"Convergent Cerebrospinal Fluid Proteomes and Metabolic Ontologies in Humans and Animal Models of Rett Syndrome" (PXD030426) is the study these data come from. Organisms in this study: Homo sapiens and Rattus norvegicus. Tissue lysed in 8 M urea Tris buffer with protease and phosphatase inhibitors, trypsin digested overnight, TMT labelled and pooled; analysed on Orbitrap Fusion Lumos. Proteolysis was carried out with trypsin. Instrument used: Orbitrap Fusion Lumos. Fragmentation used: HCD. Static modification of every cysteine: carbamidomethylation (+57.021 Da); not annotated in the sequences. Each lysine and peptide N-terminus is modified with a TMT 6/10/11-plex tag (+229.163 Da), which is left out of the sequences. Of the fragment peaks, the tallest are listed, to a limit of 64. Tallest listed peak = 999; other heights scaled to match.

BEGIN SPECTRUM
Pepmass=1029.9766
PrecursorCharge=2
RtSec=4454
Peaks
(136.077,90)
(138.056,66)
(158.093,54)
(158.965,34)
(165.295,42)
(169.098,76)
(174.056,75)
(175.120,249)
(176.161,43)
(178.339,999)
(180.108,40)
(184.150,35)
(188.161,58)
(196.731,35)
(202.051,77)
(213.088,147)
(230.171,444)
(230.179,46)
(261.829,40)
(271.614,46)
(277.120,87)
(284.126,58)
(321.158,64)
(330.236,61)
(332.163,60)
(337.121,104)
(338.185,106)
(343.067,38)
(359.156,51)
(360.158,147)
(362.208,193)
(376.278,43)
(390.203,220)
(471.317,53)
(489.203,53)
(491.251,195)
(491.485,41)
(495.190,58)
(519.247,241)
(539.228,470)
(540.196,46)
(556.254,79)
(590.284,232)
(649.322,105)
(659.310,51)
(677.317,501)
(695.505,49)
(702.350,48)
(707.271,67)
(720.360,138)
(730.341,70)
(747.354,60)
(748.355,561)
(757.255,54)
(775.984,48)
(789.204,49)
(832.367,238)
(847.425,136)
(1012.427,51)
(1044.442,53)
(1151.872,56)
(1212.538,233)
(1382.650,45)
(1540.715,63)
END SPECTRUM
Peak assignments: y1 = 175.120, y2 = 338.185, y3 = 556.254, y5 = 832.367, y7 = 1044.442, y9 = 1212.538, y11 = 1382.650, y13 = 1540.715, b1 = 390.203, b2 = 519.247, b3 = 590.284, b4 = 677.317, b5 = 748.355, b6 = 847.425, y1-NH3 = 158.093, y2-NH3 = 321.158, y3-NH3 = 539.228, b4-H2O = 659.310, b5-H2O = 730.341, a1 = 362.208, a2 = 491.251, a4 = 649.322, a5 = 720.360, internal PA = 169.098, internal PD = 213.088, internal FE = 277.120, internal APD = 284.126, internal EASA = 359.156, internal PDF = 360.158, internal PDFE = 489.203, internal FEW[+31.9898] = 495.190, internal PDFEW[+31.9898] = 707.271, imm(Y) = 136.077, tag ion = 230.171
Proposed peptide: CEASAVPAPDFEW[+31.9898]YR
Match confidence: 90%
Competing matches: none
Modifications: dioxidation on W13 | Elemental formula: C89[13C]4H132N21[15N]O29S | Matched intensity: 69% | Precursor neutral mass: 2057.939 Da